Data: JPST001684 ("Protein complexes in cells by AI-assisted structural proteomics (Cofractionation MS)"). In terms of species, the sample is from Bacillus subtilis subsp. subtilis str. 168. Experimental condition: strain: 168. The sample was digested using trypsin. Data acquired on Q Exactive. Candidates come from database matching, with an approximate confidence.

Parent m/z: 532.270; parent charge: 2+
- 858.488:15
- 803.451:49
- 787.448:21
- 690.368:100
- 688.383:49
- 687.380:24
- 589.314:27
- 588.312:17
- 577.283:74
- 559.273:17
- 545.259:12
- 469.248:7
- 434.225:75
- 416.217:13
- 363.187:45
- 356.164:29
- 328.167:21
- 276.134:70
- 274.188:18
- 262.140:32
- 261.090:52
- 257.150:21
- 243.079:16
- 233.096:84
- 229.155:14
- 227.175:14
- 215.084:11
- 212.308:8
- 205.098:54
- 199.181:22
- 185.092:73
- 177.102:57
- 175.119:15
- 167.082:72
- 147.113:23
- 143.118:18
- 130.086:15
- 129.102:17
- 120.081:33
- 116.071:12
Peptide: EMILE[Methyl]ATDK
Confidence: 0.90
Modified residues: methylation on E5; Formula: C45H78N10O17S; Matched intensity: 53%; Cleavages seen: 7 of 8; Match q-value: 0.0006; From protein: Fumarate hydratase class II (fumC, P07343); Residues: 211-219; Species: Bacillus subtilis; Order not shown by the fragments: E1-M2
Peak labels: 129.102 y1-H2O | 130.086 y1-NH3 | 147.113 y1 | 199.181 int. IL-CO | 227.175 int. IL | 229.155 int. LE[Methyl]-CO | 233.096 a2 | 243.079 b2-H2O | 257.150 int. LE[Methyl] | 261.090 b2 | 262.140 y2 | 356.164 b3-H2O | 363.187 y3 | 416.217 y4-H2O | 434.225 y4 | 469.248 b4-H2O | 559.273 y5-H2O | 577.283 y5 | 690.368 y6 | 803.451 y7